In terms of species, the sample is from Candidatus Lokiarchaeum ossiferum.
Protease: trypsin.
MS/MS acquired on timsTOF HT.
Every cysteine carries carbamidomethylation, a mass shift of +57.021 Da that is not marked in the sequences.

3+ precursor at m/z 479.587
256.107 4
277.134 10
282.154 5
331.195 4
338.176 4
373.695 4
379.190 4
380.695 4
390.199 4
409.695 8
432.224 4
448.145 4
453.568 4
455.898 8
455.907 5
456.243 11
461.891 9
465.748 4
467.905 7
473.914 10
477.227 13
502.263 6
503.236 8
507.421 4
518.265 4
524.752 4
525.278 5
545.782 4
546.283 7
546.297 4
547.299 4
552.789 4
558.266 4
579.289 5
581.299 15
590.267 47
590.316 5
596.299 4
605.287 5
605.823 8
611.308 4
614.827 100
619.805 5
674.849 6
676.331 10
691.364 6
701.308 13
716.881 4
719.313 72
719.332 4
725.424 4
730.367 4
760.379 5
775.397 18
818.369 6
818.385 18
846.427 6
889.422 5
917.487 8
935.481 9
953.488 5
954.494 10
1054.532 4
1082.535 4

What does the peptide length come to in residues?
13 amino acid residues.

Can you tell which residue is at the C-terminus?
Lysine (K)

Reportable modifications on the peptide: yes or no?
No, there is none to report.

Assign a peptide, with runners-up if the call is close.
AHHRPFTLSGGEK
P(correct): 0.99

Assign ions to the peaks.
390.199 [y4], 477.227 [y5], 590.316 [y6], 691.364 [y7], 935.481 [y9], 546.297 [y10(2+)], 614.827 [y11(2+)], 455.907 [y12(3+)], 502.263 [b4], 373.695 [b6(2+)], 552.789 [b10(2+)], 581.299 [b11(2+)], 917.487 [y9-18], 605.823 [y11-18(2+)], 674.849 [y12-17(2+)], 473.914 [precursor-17(3+)]